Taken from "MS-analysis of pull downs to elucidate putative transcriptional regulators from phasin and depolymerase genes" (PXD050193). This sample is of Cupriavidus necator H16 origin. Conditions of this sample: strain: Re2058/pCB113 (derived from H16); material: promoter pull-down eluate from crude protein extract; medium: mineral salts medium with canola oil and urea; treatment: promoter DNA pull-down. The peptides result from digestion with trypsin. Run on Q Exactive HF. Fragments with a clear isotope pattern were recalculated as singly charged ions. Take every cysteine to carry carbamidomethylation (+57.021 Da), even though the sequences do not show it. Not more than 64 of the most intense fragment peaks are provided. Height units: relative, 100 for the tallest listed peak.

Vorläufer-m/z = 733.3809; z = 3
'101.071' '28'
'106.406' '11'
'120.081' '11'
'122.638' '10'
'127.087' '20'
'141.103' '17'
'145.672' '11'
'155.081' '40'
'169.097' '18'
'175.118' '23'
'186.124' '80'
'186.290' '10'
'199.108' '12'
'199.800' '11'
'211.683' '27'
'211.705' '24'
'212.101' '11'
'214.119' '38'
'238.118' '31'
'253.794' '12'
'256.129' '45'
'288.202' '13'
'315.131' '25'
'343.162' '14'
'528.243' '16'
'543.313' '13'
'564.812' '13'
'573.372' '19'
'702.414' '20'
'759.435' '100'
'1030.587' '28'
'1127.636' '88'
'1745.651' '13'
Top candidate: NVENALDDVTPGTLGETALIR
Assignment confidence: 99%
Competing matches: none
PTMs: none | Elemental formula: C93H156N26O35 | Calculated monoisotopic mass: 2197.1226 Da | Intensity explained: 72% | Bonds covered: 10 of 20 | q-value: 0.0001 | Protein: Hypothetical membrane associated protein (H16_B2395, Q0JYJ7) | Protein's organism: Cupriavidus necator | Precursor neutral mass: 2197.121 Da | Order taken from the database: N1-V2, N4-A5, L6-T10, G12-L14, T17-L19
Peak labels: 175.118 -> y1, 288.202 -> y2, 573.372 -> y5, 702.414 -> y6, 759.435 -> y7, 1030.587 -> y10, 1127.636 -> y11, 214.119 -> b2, 343.162 -> b3, 528.243 -> b5, 186.124 -> a2, 127.087 -> internal PG-CO, 155.081 -> internal PG, 199.108 -> internal TP, 238.118 -> internal TPG-H2O, 256.129 -> internal TPG, 315.131 -> internal ENA